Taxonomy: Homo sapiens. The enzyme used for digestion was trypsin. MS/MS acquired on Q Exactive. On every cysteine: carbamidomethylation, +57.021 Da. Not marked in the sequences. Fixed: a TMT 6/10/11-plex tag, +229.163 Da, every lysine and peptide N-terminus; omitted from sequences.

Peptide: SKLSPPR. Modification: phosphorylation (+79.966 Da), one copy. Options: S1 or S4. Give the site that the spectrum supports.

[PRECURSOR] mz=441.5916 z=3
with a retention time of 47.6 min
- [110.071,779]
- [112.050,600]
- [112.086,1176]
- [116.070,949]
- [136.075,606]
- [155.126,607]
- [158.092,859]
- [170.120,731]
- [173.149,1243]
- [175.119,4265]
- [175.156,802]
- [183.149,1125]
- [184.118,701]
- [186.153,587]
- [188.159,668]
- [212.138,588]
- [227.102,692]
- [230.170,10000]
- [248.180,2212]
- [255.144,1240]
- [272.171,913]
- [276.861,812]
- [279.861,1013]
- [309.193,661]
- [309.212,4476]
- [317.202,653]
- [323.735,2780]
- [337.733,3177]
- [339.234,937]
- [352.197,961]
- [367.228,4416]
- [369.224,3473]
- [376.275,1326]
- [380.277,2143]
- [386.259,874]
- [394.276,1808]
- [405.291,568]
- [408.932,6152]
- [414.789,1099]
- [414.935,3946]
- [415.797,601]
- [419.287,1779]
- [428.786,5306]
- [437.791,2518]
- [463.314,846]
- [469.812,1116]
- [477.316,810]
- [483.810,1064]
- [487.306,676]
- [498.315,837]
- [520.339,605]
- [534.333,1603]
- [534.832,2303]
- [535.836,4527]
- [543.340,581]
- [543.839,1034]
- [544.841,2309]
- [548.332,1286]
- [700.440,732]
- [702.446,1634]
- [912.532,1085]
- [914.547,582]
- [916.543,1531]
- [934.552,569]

S4 bears the modification, and the peptide is SKLS[+79.9663]PPR. b1 at 317.202, b2++ at 337.733 and b3++ at 394.276 can be explained by S4 but not by S1.

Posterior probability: 0.99
Peak labels:
y1 175.12
y2 272.17
y3 369.22
b1 317.20
b2++ 337.73
b3++ 394.28
y1-NH3 158.09
y2-NH3 255.14
y3-NH3 352.20
b4-H3PO4++ 428.79
b5-H3PO4++ 477.32
parent-H3PO4+++ 408.93
imm R-NH3 112.09
tag ion 230.17